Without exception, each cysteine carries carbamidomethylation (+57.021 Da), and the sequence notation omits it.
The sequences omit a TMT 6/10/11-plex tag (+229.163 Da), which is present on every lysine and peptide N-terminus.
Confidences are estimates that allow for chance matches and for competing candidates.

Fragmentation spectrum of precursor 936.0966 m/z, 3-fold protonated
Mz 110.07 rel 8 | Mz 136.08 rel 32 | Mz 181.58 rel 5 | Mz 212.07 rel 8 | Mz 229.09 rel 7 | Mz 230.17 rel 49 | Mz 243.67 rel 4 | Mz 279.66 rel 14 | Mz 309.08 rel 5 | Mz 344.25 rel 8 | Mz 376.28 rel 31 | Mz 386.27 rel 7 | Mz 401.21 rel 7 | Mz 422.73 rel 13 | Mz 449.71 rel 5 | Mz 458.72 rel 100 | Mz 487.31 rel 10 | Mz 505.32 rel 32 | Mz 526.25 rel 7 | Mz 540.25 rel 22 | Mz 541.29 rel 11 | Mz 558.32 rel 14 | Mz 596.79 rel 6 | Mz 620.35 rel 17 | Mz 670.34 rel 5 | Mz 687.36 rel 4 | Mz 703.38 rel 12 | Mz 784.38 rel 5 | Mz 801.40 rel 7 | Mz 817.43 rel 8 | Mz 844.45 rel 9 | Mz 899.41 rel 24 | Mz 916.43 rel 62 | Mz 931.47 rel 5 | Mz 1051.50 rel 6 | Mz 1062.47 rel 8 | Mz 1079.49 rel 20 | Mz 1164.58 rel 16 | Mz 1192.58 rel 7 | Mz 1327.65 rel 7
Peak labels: {"376.28": "y1+ +K", "505.32": "y2+ +E", "620.35": "y3+ +D", "386.27": "b1+ +R", "558.32": "b3+ +GD", "279.66": "b3++", "687.36": "b4+ +E", "801.40": "b5+ +N", "401.21": "b5++", "916.43": "b6+ +D", "458.72": "b6++", "1079.49": "b7+ +Y", "540.25": "b7++", "1192.58": "b8+ +I", "596.79": "b8++", "487.31": "y2-H2O+", "703.38": "y4-CH4SO+", "817.43": "y5-CH4SO+", "931.47": "y6-CH4SO+", "541.29": "b3-NH3+", "670.34": "b4-NH3+", "784.38": "b5-NH3+", "899.41": "b6-NH3+", "449.71": "b6-H2O++", "1062.47": "b7-NH3+", "1051.50": "a7+", "1164.58": "a8+", "229.09": "int NN", "136.08": "imm Y", "230.17": "cleaved tag"}
Hits:
- RGDENDYIYNNNNNNM(ox)DEK (prob. 0.99)
PTMs: oxidation on M16; Share of listed intensity explained: 88%; Source protein: Uncharacterized protein (PF3D7_0307700, O97255); Protein positions: 719-737; Protein's organism: Plasmodium falciparum; Measured neutral mass: 2805.268 Da

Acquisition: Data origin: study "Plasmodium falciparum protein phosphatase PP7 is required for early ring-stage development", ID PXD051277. The sample was obtained from Plasmodium falciparum 3D7. Sample details: strain: 3D7 DiCre PP7-HA:loxP; material: schizonts (saponin-lysed parasite pellet); medium: RPMI 1640 with Albumax II in human erythrocytes; extract: SMOAC phosphopeptide enrichment, basic reversed-phase fractionation; tmt channels: vehicle (DMSO) vs rapamycin-induced PP7 disruption, 5 each; fraction: fraction 4. Proteins were digested with trypsin. The peptide ions were fragmented by HCD; the mass spectrometer was Orbitrap Eclipse.